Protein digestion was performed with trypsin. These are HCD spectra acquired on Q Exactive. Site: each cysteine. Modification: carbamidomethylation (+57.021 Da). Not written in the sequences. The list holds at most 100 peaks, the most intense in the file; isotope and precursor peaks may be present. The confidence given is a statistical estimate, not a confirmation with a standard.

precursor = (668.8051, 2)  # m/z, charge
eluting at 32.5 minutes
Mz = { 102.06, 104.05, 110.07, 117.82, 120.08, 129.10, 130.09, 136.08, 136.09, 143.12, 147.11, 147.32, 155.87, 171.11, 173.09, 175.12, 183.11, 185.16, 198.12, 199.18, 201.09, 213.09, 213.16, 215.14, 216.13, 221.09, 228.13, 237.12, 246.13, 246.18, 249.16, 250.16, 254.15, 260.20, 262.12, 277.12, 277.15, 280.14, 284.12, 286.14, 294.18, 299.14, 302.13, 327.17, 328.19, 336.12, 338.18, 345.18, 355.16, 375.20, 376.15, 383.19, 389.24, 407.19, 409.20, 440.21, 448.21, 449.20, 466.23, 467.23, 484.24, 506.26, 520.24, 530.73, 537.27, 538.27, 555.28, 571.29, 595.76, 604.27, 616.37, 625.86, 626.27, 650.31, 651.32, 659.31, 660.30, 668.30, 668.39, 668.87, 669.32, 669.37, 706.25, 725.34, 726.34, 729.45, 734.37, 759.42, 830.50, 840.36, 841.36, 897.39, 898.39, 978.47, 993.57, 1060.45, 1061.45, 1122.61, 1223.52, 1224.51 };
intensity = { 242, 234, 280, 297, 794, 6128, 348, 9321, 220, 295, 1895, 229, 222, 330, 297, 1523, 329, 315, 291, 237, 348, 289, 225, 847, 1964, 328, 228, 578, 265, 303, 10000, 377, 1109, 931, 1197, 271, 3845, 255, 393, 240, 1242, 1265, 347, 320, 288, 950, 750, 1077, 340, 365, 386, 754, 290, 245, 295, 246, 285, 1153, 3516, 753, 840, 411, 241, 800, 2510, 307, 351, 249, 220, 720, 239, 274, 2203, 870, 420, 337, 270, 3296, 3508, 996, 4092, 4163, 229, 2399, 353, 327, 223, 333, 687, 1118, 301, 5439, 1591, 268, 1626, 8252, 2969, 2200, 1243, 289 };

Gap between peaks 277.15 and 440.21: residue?
The observed gap, 163.06, agrees with the residue mass of tyrosine (Y), 163.06.

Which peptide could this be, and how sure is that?
LYYGDVCQYR
Certainty: 0.99

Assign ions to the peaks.
y1 (175.12); y2 (338.18); y4 (626.27); y5 (725.34); y6 (840.36); y7 (897.39); y7^2 (449.20); y8 (1060.45); y8^2 (530.73); y9 (1223.52); b2 (277.15); b3 (440.21); a2 (249.16); internal YG (221.09); internal YGD (336.12); imm Y (136.08); a2 iso1 (250.16); y5 iso1 (726.34); y6 iso1 (841.36); y7 iso1 (898.39); y8 iso1 (1061.45)